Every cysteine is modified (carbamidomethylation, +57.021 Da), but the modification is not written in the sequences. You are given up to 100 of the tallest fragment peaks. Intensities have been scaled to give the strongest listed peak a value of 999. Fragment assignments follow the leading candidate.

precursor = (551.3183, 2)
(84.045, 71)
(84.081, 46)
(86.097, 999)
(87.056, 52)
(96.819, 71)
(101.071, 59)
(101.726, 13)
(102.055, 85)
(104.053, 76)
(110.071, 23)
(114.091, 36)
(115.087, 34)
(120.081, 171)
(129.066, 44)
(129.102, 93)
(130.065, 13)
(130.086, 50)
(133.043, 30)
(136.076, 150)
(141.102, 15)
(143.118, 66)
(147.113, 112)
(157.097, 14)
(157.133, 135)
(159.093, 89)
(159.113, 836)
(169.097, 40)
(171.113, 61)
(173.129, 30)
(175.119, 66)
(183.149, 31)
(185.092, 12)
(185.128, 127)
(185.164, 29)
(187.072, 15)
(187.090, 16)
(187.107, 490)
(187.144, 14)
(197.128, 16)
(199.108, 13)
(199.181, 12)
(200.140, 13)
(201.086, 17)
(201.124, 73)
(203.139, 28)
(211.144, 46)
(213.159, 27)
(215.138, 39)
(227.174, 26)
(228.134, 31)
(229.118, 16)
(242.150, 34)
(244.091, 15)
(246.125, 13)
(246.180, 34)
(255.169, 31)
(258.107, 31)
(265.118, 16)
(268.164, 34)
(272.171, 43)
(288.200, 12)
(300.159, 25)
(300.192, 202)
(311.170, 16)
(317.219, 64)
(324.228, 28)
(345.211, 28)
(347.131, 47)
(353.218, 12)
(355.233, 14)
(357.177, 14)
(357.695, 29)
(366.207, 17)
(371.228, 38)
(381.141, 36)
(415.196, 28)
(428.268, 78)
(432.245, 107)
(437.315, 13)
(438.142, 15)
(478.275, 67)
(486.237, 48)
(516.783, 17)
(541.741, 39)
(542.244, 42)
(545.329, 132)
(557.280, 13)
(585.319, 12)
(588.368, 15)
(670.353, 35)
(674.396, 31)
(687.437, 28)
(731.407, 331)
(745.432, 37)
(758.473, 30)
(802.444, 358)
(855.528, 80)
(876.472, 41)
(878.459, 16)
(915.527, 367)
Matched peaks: 84.081 imm K-NH3, 86.097 imm L/I, 129.102 y1-H2O, 130.086 y1-NH3, 143.118 AV-CO internal, 147.113 y1, 157.133 LA-CO internal, 159.093 imm W, 159.113 a2, 169.097 b2-H2O, 171.113 AV internal, 185.128 LA internal, 185.164 VL-CO internal, 187.072 DA internal, 187.107 b2, 201.124 LD-CO internal, 213.159 VL internal, 229.118 LD internal, 246.180 y2, 300.192 b3, 317.219 y3, 353.218 b4-H2O, 357.695 y6-NH3 2+, 366.207 y6 2+, 371.228 b4, 415.196 WLD internal, 432.245 y4, 486.237 AWLD internal, 545.329 y5, 731.407 y6, 802.444 y7, 915.527 y8
Proposed peptide: SVLAWLDAVK 99%
Mods: none | Formula: C52H84N12O14 | Explained intensity: 68% | Cleavages seen: 8 of 9 | Observed mass: 1100.622 Da | Order taken from the database: S1-V2

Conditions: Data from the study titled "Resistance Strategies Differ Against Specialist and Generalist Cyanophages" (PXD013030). Sample conditions: organism: Synechococcus; treatment: uninfected. Cleavage enzyme: trypsin. The mass spectrometer used was Q Exactive, with HCD as the fragmentation method.